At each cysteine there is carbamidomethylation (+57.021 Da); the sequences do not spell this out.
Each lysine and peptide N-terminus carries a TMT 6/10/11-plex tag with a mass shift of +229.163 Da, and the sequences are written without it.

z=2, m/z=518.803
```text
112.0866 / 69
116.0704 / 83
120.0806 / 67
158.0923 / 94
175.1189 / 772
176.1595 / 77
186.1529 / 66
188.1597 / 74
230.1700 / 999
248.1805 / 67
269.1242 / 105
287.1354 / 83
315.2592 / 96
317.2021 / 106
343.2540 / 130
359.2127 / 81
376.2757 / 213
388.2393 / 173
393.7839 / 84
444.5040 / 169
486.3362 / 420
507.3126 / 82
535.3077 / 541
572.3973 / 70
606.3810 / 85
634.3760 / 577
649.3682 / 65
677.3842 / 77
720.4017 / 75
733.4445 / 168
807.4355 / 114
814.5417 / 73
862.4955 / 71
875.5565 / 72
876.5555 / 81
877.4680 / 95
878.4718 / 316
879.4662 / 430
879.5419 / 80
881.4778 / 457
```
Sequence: SAFVVER
Chance of being right: 99%
Alternative assignments: none
Chemical formula: C44[13C]4H78N11[15N]O13 | Monoisotopic mass: 1035.5916 Da | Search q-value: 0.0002 | Protein match: Signal transducer and activator of transcription 3 (Stat3, P52631) | Organism: Rattus norvegicus | Neutral mass: 1035.591 Da | Residues the ladder does not order: none
Marked peaks: 175.1189 [y1] | 649.3682 [y5] | 720.4017 [y6] | 317.2021 [b1] | 388.2393 [b2] | 535.3077 [b3] | 634.3760 [b4] | 733.4445 [b5] | 158.0923 [y1-NH3] | 287.1354 [y2-NH3] | 507.3126 [a3] | 606.3810 [a4] | 112.0866 [Imm-R-NH3] | 120.0806 [Imm-F] | 230.1700 [intact tag]

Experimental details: The sample under study is from Rattus norvegicus. Sample conditions: strain: INS-1E; material: cell lysate; medium: Krebs-Ringer bicarbonate HEPES buffer; multiplexed conditions: high glucose 16.7 mM and low glucose 2.5 mM at 5, 30 and 60 min. The peptides come from proteins digested with trypsin. What were the spectra measured on? LTQ Orbitrap Elite.